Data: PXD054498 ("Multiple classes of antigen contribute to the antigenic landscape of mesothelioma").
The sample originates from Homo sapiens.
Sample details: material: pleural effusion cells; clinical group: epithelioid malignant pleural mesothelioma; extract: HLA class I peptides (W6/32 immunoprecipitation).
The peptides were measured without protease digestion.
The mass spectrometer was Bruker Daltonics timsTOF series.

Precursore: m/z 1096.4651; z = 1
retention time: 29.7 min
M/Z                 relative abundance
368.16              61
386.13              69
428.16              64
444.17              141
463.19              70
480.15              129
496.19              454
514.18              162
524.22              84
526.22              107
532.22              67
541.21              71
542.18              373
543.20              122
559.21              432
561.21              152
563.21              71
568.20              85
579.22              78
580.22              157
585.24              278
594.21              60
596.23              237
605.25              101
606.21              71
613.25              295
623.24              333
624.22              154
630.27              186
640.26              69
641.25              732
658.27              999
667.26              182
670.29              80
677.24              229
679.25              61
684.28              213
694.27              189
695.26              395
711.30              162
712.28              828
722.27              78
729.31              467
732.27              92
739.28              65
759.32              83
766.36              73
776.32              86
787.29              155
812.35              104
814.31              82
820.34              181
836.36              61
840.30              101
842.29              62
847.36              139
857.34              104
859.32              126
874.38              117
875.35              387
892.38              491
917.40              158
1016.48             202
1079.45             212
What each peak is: 368.16 (y2 +YW); 766.36 (y6); 559.21 (b5); 658.27 (b6 +V); 729.31 (b7 +A); 892.38 (b8 +Y); 541.21 (b5-H2O); 542.18 (b5-NH3); 640.26 (b6-H2O); 641.25 (b6-NH3); 711.30 (b7-H2O); 712.28 (b7-NH3); 874.38 (b8-H2O); 875.35 (b8-NH3); 1079.45 (precursor-NH3); 444.17 (int. TNNN)
Likeliest peptide: DTNNNVAYW
Est. probability: 0.99
Mods: none
Elemental formula: C48H65N13O17
Mass error: -3.9 ppm
Explained intensity: 45%
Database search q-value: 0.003
From protein: WD repeat-containing protein 48 (WDR48, Q8TAF3)
Protein positions: 379-387
Species: Homo sapiens
Stretches of unproven order: D1-N3